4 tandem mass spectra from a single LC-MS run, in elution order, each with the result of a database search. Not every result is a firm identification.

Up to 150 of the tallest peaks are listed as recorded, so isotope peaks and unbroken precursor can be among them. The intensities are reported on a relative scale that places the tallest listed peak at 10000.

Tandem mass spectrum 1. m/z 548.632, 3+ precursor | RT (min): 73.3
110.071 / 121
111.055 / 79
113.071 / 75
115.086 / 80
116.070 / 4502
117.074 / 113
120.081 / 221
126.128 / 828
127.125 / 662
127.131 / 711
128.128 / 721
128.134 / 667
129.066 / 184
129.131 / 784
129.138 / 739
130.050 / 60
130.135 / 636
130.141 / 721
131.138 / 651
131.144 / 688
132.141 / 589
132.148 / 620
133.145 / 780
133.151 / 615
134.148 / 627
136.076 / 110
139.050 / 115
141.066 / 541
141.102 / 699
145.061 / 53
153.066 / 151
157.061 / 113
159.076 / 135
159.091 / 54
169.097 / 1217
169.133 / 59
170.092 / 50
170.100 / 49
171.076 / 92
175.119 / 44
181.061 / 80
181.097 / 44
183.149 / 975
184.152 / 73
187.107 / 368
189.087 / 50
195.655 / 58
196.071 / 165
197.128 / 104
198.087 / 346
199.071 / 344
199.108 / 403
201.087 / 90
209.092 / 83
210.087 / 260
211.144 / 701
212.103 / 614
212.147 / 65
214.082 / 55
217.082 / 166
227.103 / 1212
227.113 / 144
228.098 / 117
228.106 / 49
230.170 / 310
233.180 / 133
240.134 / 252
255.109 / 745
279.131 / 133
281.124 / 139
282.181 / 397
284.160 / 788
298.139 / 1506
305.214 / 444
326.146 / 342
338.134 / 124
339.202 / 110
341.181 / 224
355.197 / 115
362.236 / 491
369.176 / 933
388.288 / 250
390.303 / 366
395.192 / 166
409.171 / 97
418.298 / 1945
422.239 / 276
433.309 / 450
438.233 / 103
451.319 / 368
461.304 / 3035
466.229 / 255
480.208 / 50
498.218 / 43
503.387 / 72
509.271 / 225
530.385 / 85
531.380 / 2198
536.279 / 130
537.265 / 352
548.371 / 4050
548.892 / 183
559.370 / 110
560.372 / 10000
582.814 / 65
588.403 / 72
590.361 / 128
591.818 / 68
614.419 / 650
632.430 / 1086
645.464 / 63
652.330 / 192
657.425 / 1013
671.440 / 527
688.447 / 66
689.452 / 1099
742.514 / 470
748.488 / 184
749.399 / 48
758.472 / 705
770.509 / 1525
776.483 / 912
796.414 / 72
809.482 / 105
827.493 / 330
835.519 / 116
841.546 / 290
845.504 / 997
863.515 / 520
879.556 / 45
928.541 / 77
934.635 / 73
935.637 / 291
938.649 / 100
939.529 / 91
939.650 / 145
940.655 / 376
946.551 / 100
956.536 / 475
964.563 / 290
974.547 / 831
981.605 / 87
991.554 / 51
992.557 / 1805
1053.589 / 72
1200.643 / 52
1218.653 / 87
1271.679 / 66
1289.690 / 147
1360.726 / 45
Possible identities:
- (+304.21)-ILTGSSEPEAAPAP: 99%
Bonds covered: 12 of 13 | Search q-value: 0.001 | Observed mass: 1642.874 Da | Specificity: one end was not made by the enzyme
Interpreted peaks:
m/z 116.070: y(1)
m/z 187.107: y(2)
m/z 284.160: y(3)
m/z 355.197: y(4)
m/z 652.330: y(7)
m/z 418.298: b(1)
m/z 531.380: b(2)
m/z 632.430: b(3)
m/z 689.452: b(4)
m/z 776.483: b(5)
m/z 863.515: b(6)
m/z 992.557: b(7)
m/z 1218.653: b(9)
m/z 1289.690: b(10)
m/z 1360.726: b(11)
m/z 169.097: y(2)-H2O
m/z 537.265: y(6)-H2O
m/z 614.419: b(3)-H2O
m/z 671.440: b(4)-H2O
m/z 758.472: b(5)-H2O
m/z 845.504: b(6)-H2O
m/z 974.547: b(7)-H2O
m/z 1200.643: b(9)-H2O
m/z 1271.679: b(10)-H2O
m/z 390.303: a(1)
m/z 503.387: a(2)
m/z 748.488: a(5)
m/z 835.519: a(6)
m/z 964.563: a(7)
m/z 240.134: int. AAP
m/z 298.139: int. PEA
m/z 369.176: int. PEAA
m/z 466.229: int. PEAAP
m/z 305.214: intact tag
m/z 126.128: reporter
m/z 127.125: reporter
m/z 127.131: reporter
m/z 128.128: reporter
m/z 128.134: reporter
m/z 129.131: reporter
m/z 129.138: reporter
m/z 130.135: reporter
m/z 130.141: reporter
m/z 131.138: reporter
m/z 131.144: reporter
m/z 132.141: reporter
m/z 132.148: reporter
m/z 133.145: reporter
m/z 133.151: reporter
m/z 134.148: reporter
m/z 117.074: y(1) iso1
m/z 170.100: y(2)-H2O iso1

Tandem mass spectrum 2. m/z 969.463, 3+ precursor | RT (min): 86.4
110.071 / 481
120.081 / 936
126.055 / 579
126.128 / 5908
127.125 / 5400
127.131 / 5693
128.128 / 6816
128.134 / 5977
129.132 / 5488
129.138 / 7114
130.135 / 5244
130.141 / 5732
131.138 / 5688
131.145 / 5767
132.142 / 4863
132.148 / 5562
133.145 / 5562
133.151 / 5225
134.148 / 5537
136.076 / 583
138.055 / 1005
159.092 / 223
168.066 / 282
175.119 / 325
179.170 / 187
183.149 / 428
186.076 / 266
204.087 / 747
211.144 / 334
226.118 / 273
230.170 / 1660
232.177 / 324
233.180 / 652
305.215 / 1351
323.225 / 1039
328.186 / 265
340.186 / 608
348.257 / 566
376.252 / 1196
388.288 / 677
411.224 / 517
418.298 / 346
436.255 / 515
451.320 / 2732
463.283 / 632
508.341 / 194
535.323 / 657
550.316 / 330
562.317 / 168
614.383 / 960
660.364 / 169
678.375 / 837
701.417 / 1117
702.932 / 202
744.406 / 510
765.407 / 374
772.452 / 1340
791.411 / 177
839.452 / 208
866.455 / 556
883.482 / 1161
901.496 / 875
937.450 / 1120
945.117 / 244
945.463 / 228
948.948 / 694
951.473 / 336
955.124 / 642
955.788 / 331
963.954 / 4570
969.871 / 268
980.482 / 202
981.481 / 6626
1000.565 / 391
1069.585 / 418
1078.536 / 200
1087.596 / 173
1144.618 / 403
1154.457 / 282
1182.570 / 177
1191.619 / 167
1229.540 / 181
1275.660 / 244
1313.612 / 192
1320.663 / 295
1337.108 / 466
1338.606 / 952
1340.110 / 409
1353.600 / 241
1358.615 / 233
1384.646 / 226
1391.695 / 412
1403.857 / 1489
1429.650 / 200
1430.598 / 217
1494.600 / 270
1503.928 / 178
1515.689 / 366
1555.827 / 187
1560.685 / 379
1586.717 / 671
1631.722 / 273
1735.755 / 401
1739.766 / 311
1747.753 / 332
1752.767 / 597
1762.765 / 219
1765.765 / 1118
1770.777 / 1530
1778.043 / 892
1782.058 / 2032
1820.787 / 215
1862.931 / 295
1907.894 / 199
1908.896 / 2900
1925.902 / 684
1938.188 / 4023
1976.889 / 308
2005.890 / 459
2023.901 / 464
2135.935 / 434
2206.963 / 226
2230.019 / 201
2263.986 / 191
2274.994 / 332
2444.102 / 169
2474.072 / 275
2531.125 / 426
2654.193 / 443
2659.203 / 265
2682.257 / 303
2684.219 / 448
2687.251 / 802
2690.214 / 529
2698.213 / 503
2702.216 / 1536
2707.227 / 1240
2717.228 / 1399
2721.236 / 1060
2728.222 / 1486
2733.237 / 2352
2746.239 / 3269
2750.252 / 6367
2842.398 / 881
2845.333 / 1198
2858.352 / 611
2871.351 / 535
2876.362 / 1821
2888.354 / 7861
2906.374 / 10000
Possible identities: not identified
Observed mass: 2905.367 Da

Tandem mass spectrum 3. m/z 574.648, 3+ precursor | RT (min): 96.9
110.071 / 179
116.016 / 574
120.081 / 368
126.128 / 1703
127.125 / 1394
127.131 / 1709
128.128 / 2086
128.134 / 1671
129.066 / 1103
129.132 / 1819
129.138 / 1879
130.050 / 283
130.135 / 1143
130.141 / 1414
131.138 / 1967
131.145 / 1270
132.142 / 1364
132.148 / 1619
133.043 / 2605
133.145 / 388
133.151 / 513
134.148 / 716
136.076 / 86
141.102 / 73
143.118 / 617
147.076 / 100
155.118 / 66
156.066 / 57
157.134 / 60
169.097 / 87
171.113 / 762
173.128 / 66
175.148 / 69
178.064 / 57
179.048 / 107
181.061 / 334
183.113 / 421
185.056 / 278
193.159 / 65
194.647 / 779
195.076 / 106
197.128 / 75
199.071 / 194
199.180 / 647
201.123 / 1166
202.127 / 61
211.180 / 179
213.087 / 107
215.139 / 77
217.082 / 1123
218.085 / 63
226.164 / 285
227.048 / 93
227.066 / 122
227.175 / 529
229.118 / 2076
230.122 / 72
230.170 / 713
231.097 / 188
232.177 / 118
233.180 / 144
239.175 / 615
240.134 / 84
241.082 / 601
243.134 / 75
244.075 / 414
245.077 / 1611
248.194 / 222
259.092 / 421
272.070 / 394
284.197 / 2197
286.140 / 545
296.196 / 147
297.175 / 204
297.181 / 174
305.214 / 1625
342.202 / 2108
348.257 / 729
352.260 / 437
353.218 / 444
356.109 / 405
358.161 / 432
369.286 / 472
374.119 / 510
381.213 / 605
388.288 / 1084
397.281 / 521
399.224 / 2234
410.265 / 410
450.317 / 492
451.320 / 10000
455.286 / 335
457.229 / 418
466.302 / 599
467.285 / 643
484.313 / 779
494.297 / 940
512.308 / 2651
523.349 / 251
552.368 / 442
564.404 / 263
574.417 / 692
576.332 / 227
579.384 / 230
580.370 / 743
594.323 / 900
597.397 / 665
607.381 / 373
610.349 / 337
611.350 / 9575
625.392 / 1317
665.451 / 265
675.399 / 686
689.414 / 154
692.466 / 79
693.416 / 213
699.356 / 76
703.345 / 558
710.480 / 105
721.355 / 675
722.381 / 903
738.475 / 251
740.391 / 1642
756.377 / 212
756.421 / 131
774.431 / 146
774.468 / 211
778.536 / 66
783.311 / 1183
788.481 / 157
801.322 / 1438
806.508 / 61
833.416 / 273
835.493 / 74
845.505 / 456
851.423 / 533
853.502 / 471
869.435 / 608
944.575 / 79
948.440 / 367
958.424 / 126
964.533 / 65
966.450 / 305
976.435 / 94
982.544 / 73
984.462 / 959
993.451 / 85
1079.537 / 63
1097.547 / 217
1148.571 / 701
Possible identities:
- LGILDLLDEEC(+57.02)K(+304.21): 99%
Bonds covered: 10 of 11 | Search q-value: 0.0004 | Observed mass: 1720.922 Da
Interpreted peaks:
m/z 451.320: y(1)
m/z 226.164: y(1)++
m/z 611.350: y(2)
m/z 740.391: y(3)
m/z 869.435: y(4)
m/z 984.462: y(5)
m/z 1097.547: y(6)
m/z 171.113: b(2)
m/z 284.197: b(3)
m/z 397.281: b(4)
m/z 512.308: b(5)
m/z 625.392: b(6)
m/z 738.475: b(7)
m/z 853.502: b(8)
m/z 982.544: b(9)
m/z 594.323: y(2)-NH3
m/z 722.381: y(3)-H2O
m/z 851.423: y(4)-H2O
m/z 966.450: y(5)-H2O
m/z 1079.537: y(6)-H2O
m/z 494.297: b(5)-H2O
m/z 607.381: b(6)-H2O
m/z 835.493: b(8)-H2O
m/z 964.533: b(9)-H2O
m/z 143.118: a(2)
m/z 369.286: a(4)
m/z 484.313: a(5)
m/z 597.397: a(6)
m/z 710.480: a(7)
m/z 199.180: int. IL-CO
m/z 201.123: int. LD-CO
m/z 217.082: int. DE-CO
m/z 227.066: int. DE-H2O
m/z 227.175: int. IL
m/z 229.118: int. LD
m/z 231.097: int. EE-CO
m/z 241.082: int. EE-H2O
m/z 245.077: int. DE
m/z 259.092: int. EE
m/z 342.202: int. ILD
m/z 356.109: int. DEE-H2O
m/z 358.161: int. LDE
m/z 374.119: int. DEE
m/z 399.224: int. GILD
m/z 455.286: int. ILDL
m/z 457.229: int. DLLD
m/z 133.043: Imm-C(cam)
m/z 305.214: intact tag
m/z 126.128: reporter
m/z 127.125: reporter
m/z 127.131: reporter
m/z 128.128: reporter
m/z 128.134: reporter
m/z 129.132: reporter
m/z 129.138: reporter
m/z 130.135: reporter
m/z 130.141: reporter
m/z 131.138: reporter
m/z 131.145: reporter
m/z 132.142: reporter
m/z 132.148: reporter
m/z 133.145: reporter
m/z 133.151: reporter
m/z 134.148: reporter
m/z 202.127: int. LD-CO iso1
m/z 218.085: int. DE-CO iso1
m/z 230.122: int. LD iso1

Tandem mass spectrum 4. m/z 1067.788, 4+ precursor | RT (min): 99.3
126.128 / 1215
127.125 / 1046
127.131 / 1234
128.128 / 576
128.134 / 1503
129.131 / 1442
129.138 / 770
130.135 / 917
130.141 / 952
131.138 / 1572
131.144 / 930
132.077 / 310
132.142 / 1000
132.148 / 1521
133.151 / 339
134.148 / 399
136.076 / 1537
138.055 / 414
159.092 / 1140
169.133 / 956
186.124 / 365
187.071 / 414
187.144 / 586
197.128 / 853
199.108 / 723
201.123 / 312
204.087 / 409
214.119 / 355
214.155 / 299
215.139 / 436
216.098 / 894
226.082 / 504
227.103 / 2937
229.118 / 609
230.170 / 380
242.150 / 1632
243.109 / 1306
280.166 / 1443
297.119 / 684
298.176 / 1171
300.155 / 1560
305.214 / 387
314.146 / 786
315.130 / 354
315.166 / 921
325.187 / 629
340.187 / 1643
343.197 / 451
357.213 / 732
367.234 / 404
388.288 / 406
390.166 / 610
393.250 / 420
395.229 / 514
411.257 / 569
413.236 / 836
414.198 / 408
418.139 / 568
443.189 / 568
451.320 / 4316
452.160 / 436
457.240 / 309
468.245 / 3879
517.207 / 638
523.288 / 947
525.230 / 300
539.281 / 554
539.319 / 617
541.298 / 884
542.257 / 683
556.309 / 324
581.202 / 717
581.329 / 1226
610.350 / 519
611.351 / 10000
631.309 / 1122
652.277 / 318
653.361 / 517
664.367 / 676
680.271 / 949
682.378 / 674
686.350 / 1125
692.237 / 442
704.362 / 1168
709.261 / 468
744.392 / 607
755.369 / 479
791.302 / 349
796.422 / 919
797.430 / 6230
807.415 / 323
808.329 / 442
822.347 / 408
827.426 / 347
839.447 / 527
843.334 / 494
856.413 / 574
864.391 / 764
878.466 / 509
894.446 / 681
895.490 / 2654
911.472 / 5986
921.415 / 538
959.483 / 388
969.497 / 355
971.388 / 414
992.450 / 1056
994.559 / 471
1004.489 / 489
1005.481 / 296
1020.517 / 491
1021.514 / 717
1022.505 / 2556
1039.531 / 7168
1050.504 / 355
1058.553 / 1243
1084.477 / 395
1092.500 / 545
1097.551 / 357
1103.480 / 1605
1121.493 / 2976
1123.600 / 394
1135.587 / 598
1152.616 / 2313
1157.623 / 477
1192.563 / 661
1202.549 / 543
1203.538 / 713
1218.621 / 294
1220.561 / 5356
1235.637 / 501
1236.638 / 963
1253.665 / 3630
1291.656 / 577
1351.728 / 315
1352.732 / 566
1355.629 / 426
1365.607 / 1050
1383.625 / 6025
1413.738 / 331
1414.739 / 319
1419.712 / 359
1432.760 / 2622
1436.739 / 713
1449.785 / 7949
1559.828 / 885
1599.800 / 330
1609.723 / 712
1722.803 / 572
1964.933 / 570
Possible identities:
- EGILQYC(+57.02)QEVYPELQITNVVEANQPVTIQNWC(+57.02)K(+304.21): 99%
Bonds covered: 21 of 32 | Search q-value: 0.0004 | Observed mass: 4267.123 Da
Interpreted peaks:
m/z 451.320: y(1)
m/z 611.351: y(2)
m/z 797.430: y(3)
m/z 911.472: y(4)
m/z 1039.531: y(5)
m/z 1152.616: y(6)
m/z 1253.665: y(7)
m/z 1352.732: y(8)
m/z 1449.785: y(9)
m/z 187.071: b(2)
m/z 300.155: b(3)
m/z 413.236: b(4)
m/z 541.298: b(5)
m/z 704.362: b(6)
m/z 864.391: b(7)
m/z 992.450: b(8)
m/z 1121.493: b(9)
m/z 1220.561: b(10)
m/z 1383.625: b(11)
m/z 1609.723: b(13)
m/z 1722.803: b(14)
m/z 894.446: y(4)-NH3
m/z 1022.505: y(5)-NH3
m/z 1135.587: y(6)-NH3
m/z 1236.638: y(7)-NH3
m/z 1432.760: y(9)-NH3
m/z 1559.828: y(10)-H2O
m/z 395.229: b(4)-H2O
m/z 523.288: b(5)-H2O
m/z 686.350: b(6)-H2O
m/z 1103.480: b(9)-H2O
m/z 1202.549: b(10)-H2O
m/z 1203.538: b(10)-NH3
m/z 1365.607: b(11)-H2O
m/z 1192.563: a(10)
m/z 1355.629: a(11)
m/z 169.133: int. PV-CO
m/z 186.124: int. NV-CO
m/z 187.144: int. IT-CO
m/z 197.128: int. PV
m/z 199.108: int. PE-CO
m/z 201.123: int. VT
m/z 214.119: int. NV
m/z 214.155: int. LQ-CO
m/z 215.139: int. IT
m/z 216.098: int. TN
m/z 227.103: int. PE
m/z 229.118: int. EV
m/z 242.150: int. LQ
m/z 243.109: int. NQ
m/z 280.166: int. PVT-H2O
m/z 297.119: int. EAN-H2O
m/z 298.176: int. PVT
m/z 314.146: int. ANQ
m/z 315.130: int. EAN
m/z 315.166: int. TNV
m/z 325.187: int. QPV
m/z 340.187: int. PEL
m/z 343.197: int. QIT
m/z 390.166: int. YPE
m/z 414.198: int. VEAN
m/z 418.139: int. C(+57.02)QE
m/z 443.189: int. EANQ
m/z 452.160: int. QYC(+57.02)
m/z 457.240: int. QITN
m/z 468.245: int. PELQ
m/z 517.207: int. C(+57.02)QEV
m/z 539.319: int. PVTIQ
m/z 581.202: int. YC(+57.02)QE
m/z 581.329: int. PELQI
m/z 653.361: int. PVTIQN
m/z 682.378: int. PELQIT
m/z 136.076: Imm-Y
m/z 159.092: Imm-W
m/z 305.214: intact tag
m/z 126.128: reporter
m/z 127.125: reporter
m/z 127.131: reporter
m/z 128.128: reporter
m/z 128.134: reporter
m/z 129.131: reporter
m/z 129.138: reporter
m/z 130.135: reporter
m/z 130.141: reporter
m/z 131.138: reporter
m/z 131.144: reporter
m/z 132.142: reporter
m/z 132.148: reporter
m/z 133.151: reporter
m/z 134.148: reporter

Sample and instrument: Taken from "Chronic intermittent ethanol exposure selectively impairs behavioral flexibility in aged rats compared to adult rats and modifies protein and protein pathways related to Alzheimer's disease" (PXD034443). Taxonomy: Rattus norvegicus. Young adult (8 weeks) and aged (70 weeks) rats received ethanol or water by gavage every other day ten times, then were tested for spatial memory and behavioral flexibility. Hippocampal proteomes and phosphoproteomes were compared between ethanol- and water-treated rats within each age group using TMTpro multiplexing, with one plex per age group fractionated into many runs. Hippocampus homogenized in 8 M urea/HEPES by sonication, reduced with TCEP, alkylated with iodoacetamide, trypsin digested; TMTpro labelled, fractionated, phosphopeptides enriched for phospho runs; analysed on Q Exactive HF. Recorded for this sample: material: hippocampus; time: young adult (8 weeks old at start); tmt mix: ethanol gavage and water gavage rats; fraction: 21. The protease here was trypsin. Data acquired on Q Exactive HF.